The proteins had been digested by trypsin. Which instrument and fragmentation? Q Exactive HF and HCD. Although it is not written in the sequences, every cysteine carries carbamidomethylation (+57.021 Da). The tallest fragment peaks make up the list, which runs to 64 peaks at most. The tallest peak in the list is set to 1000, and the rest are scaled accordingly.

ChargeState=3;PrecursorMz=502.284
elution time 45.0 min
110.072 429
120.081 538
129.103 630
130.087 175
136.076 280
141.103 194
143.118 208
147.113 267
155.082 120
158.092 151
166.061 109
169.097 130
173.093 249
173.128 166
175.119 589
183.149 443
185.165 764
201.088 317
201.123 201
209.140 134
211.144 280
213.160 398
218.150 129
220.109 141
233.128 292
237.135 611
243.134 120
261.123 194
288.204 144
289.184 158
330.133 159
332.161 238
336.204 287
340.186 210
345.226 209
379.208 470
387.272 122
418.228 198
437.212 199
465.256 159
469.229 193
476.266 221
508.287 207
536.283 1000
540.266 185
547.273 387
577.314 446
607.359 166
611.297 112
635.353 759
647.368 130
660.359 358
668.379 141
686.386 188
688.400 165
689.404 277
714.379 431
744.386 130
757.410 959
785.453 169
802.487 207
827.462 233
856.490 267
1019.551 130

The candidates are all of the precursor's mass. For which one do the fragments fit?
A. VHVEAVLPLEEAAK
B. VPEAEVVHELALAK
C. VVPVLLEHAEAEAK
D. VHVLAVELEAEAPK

A, namely VHVEAVLPLEEAAK. Matching b and y ions: 13 for A, 2 for B, 4 for C and 5 for D.

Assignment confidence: high
Ion assignments: 110.072 is imm. H, 129.103 is y1-H2O, 130.087 is y1-NH3, 147.113 is y1, 201.123 is y2-NH3, 209.140 is a2, 218.150 is y2, 233.128 is b4(2+), 237.135 is b2, 289.184 is y3, 330.133 is internal EEA, 336.204 is b3, 340.186 is internal PLE, 379.208 is y7(2+), 418.228 is y4, 437.212 is internal HVEA, 469.229 is internal PLEE, 508.287 is a5, 536.283 is b5, 540.266 is internal PLEEA, 547.273 is y5, 607.359 is a6, 635.353 is b6, 660.359 is y6, 757.410 is y7